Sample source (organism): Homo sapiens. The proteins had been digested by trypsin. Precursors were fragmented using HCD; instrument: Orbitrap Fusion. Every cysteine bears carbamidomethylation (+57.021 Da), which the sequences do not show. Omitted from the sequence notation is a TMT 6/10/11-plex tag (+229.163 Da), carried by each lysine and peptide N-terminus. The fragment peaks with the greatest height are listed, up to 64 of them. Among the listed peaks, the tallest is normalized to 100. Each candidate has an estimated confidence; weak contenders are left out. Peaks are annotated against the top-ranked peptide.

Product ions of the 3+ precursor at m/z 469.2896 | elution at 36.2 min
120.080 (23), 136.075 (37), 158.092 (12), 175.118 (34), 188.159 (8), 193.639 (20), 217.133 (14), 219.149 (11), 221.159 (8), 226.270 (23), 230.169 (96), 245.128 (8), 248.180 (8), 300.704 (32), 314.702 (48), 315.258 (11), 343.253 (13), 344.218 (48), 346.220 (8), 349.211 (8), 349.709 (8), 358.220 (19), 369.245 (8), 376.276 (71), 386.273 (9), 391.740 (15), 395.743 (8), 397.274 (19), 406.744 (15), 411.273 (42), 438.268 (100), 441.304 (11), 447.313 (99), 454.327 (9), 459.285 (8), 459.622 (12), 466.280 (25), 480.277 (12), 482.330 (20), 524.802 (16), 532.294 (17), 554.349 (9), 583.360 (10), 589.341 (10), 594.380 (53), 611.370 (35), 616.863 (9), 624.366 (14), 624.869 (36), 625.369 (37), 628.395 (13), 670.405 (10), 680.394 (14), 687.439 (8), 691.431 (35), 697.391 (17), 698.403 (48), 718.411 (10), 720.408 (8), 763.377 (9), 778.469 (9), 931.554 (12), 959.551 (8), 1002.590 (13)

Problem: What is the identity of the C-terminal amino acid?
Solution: That is lysine (K).

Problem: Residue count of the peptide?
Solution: 8 residues.

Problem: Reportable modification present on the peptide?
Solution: Nope.

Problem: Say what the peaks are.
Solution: 376.276 [y1 +K], 447.313 [y2 +A], 594.380 [y3 +F], 691.431 [y4 +P], 346.220 [y4 2+], 778.469 [y5 +S], 386.273 [b1 +R], 193.639 [b1 2+], 628.395 [b3 +IE], 314.702 [b3 2+], 358.220 [b4 2+ +S], 406.744 [b5 2+ +P], 959.551 [b6 +F], 480.277 [b6 2+], 1002.590 [y7-H2O], 482.330 [b2-NH3], 611.370 [b3-NH3], 698.403 [b4-NH3], 349.211 [b4-H2O 2+], 349.709 [b4-NH3 2+], 931.554 [a6], 120.080 [F immonium], 230.169 [intact tag]

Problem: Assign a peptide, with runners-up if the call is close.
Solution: RIESPFAK
Estimated confidence: 99%

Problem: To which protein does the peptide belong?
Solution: Zinc finger protein 830 (ZNF830, Q96NB3), residues 37 to 44.